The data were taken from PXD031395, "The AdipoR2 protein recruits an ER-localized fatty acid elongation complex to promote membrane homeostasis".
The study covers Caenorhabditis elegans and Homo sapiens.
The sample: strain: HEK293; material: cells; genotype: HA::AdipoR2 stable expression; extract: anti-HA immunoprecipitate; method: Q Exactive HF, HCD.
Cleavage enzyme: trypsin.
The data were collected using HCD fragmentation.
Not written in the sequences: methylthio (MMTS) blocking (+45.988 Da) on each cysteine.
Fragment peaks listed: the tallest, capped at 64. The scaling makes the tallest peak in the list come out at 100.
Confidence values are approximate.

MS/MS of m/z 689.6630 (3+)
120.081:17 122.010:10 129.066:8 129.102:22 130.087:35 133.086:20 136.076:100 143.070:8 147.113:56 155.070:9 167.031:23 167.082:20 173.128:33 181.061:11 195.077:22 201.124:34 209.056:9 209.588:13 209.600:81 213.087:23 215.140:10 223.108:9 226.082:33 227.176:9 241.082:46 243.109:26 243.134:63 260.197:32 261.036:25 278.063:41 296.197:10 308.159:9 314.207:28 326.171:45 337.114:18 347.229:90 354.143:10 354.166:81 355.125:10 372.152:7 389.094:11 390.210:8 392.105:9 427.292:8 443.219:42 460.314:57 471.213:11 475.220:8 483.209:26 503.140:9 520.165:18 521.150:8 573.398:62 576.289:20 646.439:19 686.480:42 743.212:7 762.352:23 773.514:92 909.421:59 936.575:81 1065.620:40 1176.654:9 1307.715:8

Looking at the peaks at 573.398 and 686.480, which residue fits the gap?
Here the gap is 113.082, a match for leucine or isoleucine (L/I) with its residue mass of 113.084.

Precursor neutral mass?
The expression (m/z − 1.00728) × 3 evaluates to 2065.967 Da.

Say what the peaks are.
147.113 → y(1)
260.197 → y(2)
347.229 → y(3)
460.314 → y(4)
573.398 → y(5)
686.480 → y(6)
773.514 → y(7)
936.575 → y(8)
1065.620 → y(9)
1307.715 → y(11)
241.082 → b(2)
354.166 → b(3)
483.209 → b(4)
129.102 → y(1)-H2O
130.087 → y(1)-NH3
1176.654 → y(10)-NH3
213.087 → a(2)
326.171 → a(3)
173.128 → int(SL-CO)
201.124 → int(SL)
215.140 → int(EI-CO)
227.176 → int(LL)
243.109 → int(QN)
243.134 → int(EI)
278.063 → int(CQ)
296.197 → int(SLL-H2O)
314.207 → int(SLL)
354.143 → int(NQE-H2O)
372.152 → int(NQE)
392.105 → int(CQN)
427.292 → int(SLLL)
520.165 → int(CQNQ)
521.150 → int(ECQN)
136.076 → imm(Y)

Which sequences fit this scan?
{"(pyro)-QEIECQNQEYSLLLSIK": "99%"}

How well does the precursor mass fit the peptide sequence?
The calculated m/z equals 689.6640; accordingly, the error equals -1.4 ppm.